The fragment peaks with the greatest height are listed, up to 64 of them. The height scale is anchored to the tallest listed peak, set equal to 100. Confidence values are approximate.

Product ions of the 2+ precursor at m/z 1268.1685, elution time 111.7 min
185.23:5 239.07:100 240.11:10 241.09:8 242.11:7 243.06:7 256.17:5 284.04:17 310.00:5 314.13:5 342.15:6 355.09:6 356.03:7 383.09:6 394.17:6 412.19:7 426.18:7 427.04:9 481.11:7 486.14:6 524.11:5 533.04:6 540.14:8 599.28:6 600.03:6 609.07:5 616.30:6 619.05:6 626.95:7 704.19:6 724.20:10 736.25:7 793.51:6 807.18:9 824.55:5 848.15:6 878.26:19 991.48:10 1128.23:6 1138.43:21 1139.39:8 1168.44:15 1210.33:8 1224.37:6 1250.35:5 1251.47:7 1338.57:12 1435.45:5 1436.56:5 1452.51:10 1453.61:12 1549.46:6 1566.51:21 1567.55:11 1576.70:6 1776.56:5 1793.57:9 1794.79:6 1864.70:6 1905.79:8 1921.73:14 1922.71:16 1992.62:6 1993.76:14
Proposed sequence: LSTVAAAGANLNNSIFIAAHNYFR
Estimated confidence: 99%
PTMs: none
Chemical formula: C114H175N33O33
Calculated mass: 2534.3030 Da
Share of listed intensity explained: 43%
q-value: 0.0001
Order not fixed by the main ion series: L1-S2, T3-A7, N10-L11, N21-R24
Ion assignments: b(3)-H2O (284.04) | b(4)-H2O (383.09) | y(4) (599.28) | b(9)-H2O (724.20) | y(5) (736.25) | y(6) (807.18) | y(7) (878.26) | y(8) (991.48) | y(9) (1138.43) | y(9) iso1 (1139.39) | y(22)(2+) (1168.44) | y(10) (1251.47) | y(11) (1338.57) | y(12)-NH3 (1435.45) | y(12)-NH3 iso1 (1436.56) | y(12) (1452.51) | y(12) iso1 (1453.61) | y(13)-NH3 (1549.46) | y(13) (1566.51) | y(13) iso1 (1567.55) | y(15)-NH3 (1776.56) | y(15) (1793.57) | y(16) (1864.70) | y(17) (1921.73) | y(17) iso1 (1922.71)

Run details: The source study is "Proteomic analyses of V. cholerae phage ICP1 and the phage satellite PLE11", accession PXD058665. Organisms in this study: Vibrio cholerae O1 biovar El Tor str. N16961 and Vibrio phage ICP1_2006_E. The digestion used trypsin. Acquisition details: instrument Orbitrap Fusion Lumos, fragmentation HCD. Expect fragment mass errors of up to 0.5 m/z.